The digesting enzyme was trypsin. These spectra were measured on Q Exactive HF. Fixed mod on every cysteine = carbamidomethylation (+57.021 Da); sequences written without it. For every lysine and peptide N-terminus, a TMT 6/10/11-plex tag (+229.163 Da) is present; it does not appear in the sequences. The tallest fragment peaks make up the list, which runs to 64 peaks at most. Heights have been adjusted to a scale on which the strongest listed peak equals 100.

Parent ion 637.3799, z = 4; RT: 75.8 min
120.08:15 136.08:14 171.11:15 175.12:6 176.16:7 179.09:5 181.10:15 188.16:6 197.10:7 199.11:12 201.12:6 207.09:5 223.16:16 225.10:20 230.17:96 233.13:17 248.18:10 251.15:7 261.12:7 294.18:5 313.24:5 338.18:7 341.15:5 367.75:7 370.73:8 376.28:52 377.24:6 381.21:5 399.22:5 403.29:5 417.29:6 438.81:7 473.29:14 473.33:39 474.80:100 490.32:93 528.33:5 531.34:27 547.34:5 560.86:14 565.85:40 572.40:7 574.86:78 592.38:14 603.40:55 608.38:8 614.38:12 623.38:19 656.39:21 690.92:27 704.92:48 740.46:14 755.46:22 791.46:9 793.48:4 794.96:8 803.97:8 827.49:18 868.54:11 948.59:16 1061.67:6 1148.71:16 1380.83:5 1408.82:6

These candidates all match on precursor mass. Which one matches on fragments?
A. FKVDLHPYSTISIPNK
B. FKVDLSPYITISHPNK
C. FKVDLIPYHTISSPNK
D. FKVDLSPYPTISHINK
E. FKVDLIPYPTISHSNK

Answer D: FKVDLSPYPTISHINK.

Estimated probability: 99%
Ions assigned: 474.80 = b4++ | 230.17 = tag ion | 490.32 = y2 | 574.86 = b6++ | 603.40 = y3 | 376.28 = y1 | 704.92 = b8++ | 565.85 = b6-H2O++ | 531.34 = b5++ | 225.10 = SH internal | 623.38 = b7++ | 827.49 = y5 | 233.13 = PY-CO internal | 223.16 = HI-CO internal | 1148.71 = b6 | 948.59 = b4 | 120.08 = immonium F | 171.11 = PT-CO internal | 181.10 = PT-H2O internal | 136.08 = immonium Y | 740.46 = y4 | 473.29 = y2-NH3 | 199.11 = PT internal | 614.38 = b7-H2O++ | 370.73 = y4++ | 794.96 = b10-H2O++ | 803.97 = b10++ | 367.75 = b2++ | 251.15 = HI internal | 197.10 = SH-CO internal | 338.18 = ISH internal | 261.12 = PY internal | 417.29 = b3++ | 1408.82 = b8 | 1061.67 = b5 | 201.12 = LS internal | 377.24 = b1 | 1380.83 = a8 | 207.09 = SH-H2O internal | 399.22 = PTIS internal